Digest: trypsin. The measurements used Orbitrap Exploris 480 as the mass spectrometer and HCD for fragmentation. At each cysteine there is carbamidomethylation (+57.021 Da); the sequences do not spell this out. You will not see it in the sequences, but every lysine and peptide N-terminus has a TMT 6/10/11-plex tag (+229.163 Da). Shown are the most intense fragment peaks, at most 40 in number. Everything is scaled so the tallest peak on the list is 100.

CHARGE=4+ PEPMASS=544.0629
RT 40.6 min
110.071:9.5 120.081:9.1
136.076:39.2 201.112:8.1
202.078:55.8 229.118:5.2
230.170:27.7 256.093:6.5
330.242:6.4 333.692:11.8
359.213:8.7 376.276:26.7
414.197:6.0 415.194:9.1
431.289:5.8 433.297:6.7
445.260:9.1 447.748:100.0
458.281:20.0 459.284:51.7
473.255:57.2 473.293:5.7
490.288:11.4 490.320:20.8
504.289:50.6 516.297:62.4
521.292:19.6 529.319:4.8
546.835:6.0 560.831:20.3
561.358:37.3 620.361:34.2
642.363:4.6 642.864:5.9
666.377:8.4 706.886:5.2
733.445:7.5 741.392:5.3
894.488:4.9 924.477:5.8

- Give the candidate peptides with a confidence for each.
  GLEHIDILYESIANK (0.99)

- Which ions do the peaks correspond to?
  447.748: b6^2, 504.289: b7^2, 136.076: immonium Y, 561.358: y3, 230.170: whole tag, 376.276: y1, 490.320: y2, 560.831: b8^2, 333.692: b4^2, 110.071: immonium H, 666.377: b4, 642.864: b9^2 isotope, 473.293: y2-17, 741.392: b11-18^2, 229.118: ID internal, 706.886: b10^2, 894.488: b6, 529.319: b3, 642.363: b9^2

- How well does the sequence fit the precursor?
  Calculation gives m/z 544.0622, hence an error of +1.3 ppm.

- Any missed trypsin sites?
  Count: 0.

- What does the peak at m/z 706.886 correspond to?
  The peak at m/z 706.886 comes from b10^2, that is, the first 10 residues (GLEHIDILYE), charge 2+.

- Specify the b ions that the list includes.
  b3, b4, b6, b7, b8, b9 and b10.